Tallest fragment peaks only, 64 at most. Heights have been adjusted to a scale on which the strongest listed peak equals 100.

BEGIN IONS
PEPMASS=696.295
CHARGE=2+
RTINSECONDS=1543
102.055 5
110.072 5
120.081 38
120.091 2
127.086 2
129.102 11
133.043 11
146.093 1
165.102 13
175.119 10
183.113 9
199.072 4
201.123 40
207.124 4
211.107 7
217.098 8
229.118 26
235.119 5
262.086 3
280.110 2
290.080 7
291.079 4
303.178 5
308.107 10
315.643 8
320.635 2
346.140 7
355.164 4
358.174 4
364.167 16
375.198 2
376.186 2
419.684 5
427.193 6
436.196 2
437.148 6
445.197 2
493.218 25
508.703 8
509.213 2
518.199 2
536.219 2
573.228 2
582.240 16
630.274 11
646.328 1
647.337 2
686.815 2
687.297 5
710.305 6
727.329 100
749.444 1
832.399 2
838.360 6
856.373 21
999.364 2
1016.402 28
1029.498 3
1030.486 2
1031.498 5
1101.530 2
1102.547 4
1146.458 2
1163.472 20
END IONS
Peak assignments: 175.119 = y1 | 436.196 = y3 | 493.218 = y4 | 630.274 = y5 | 315.643 = y5++ | 727.329 = y6 | 364.167 = y6++ | 856.373 = y7 | 1016.402 = y8 | 508.703 = y8++ | 1163.472 = y9 | 582.240 = y9++ | 229.118 = b2 | 376.186 = b3 | 536.219 = b4 | 710.305 = y6-NH3 | 355.164 = y6-H2O++ | 838.360 = y7-H2O | 419.684 = y7-H2O++ | 573.228 = y9-H2O++ | 211.107 = b2-H2O | 358.174 = b3-H2O | 102.055 = a1 | 201.123 = a2 | 207.124 = internal PH-CO | 235.119 = internal PH | 262.086 = internal C[+57.0215]T | 280.110 = internal FC[+57.0215]-CO | 290.080 = internal C[+57.0215]E | 308.107 = internal FC[+57.0215] | 437.148 = internal FC[+57.0215]E | 110.072 = Imm-H | 120.081 = Imm-F | 133.043 = Imm-C(cam)
Candidate: EVFC[+57.0215]EPHGC[+57.0215]TR 0.99
Elemental formula: C57H86N18O19S2
Theoretical neutral mass: 1390.5758 Da
Share of listed intensity explained: 80%
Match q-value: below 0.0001
Source protein: Uncharacterized protein (DPMN_159604, A0A9D4IQV8)
Protein's organism: Dreissena polymorpha
Precursor neutral mass: 1390.575 Da
Order taken from the database: E1-V2, C9-T10

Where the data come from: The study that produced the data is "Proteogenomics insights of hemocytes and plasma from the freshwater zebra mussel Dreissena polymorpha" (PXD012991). The sample was sourced from Dreissena polymorpha. Proteolytic enzyme: trypsin. The spectra were recorded on Q Exactive.